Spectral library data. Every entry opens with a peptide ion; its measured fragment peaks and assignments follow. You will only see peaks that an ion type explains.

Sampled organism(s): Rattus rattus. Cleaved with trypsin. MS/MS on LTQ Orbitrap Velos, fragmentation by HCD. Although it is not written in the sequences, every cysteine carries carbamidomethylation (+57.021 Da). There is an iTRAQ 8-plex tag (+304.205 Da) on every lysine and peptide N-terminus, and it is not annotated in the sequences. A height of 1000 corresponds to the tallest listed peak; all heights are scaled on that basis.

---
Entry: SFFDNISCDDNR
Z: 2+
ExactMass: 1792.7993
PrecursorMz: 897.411
peak_list:
  112.087: 60  # immonium R-NH3
  133.043: 32  # immonium C(cam)
  158.092: 161  # y1-NH3
  175.119: 404  # y1
  230.077: 76  # int. DN
  235.108: 62  # int. FD-CO
  248.071: 63  # int. SC
  263.103: 56  # int. FD
  272.135: 423  # y2-NH3
  276.066: 42  # int. CD
  289.162: 1000  # y2
  363.096: 36  # int. SCD
  364.247: 50  # a1
  377.146: 72  # int. FDN
  387.161: 56  # y3-NH3
  391.092: 51  # int. CDD
  392.242: 225  # b1
  404.189: 190  # y3
  478.123: 35  # int. SCDD
  511.315: 83  # a2
  519.217: 32  # y4
  521.299: 52  # b2-H2O
  539.310: 69  # b2
  658.384: 33  # a3
  766.279: 58  # y6
  801.406: 66  # b4
  915.450: 58  # b5
  993.406: 62  # y8
Confidence: 99%

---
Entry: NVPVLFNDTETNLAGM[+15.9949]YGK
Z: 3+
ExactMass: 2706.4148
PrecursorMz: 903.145
peak_list:
  136.076: 28  # immonium Y
  169.134: 67  # int. VP-CO
  197.129: 138  # int. VP
  199.072: 42  # int. DT-H2O
  203.103: 29  # int. TE-CO
  205.066: 25  # int. GM[+15.9949]
  213.087: 69  # int. TE-H2O
  216.099: 92  # int. TN
  217.084: 47  # int. DT
  230.078: 68  # int. ND
  231.097: 43  # int. TE
  233.165: 43  # int. LF-CO
  261.160: 28  # int. LF
  262.119: 52  # int. FN
  305.211: 55  # intact tag
  310.213: 73  # int. PVL
  329.182: 42  # int. TNL
  375.200: 25  # int. LFN
  377.146: 70  # int. FND
  391.257: 47  # a1
  419.253: 1000  # b1
  451.316: 95  # y1
  490.227: 44  # int. LFND
  490.327: 387  # a2
  508.338: 213  # y2
  518.322: 942  # b2
  615.374: 128  # b3
  671.401: 157  # y3
  686.445: 119  # a4
  714.443: 432  # b4
  754.444: 34  # y4-CH4SO
  799.536: 62  # a5
  811.459: 151  # y5-CH4SO
  827.527: 343  # b5
  875.456: 60  # y5
  882.497: 157  # y6-CH4SO
  974.593: 92  # b6
  1088.638: 28  # b7
Confidence: 99%

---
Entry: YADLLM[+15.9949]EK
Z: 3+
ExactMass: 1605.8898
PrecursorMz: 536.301
peak_list:
  136.076: 40  # immonium Y
  187.072: 20  # int. AD
  249.091: 23  # int. M[+15.9949]E-CO
  259.075: 22  # int. M[+15.9949]E-H2O
  277.086: 17  # int. M[+15.9949]E
  305.210: 67  # intact tag
  440.279: 68  # a1
  451.315: 170  # y1
  468.273: 252  # b1
  511.316: 17  # a2
  539.310: 109  # b2
  562.348: 64  # y2-H2O
  580.359: 95  # y2
  654.337: 1000  # b3
  663.394: 75  # y3-CH4SO
  727.395: 20  # y3
  739.428: 66  # a4
  767.422: 194  # b4
  880.508: 38  # b5
Confidence: 99%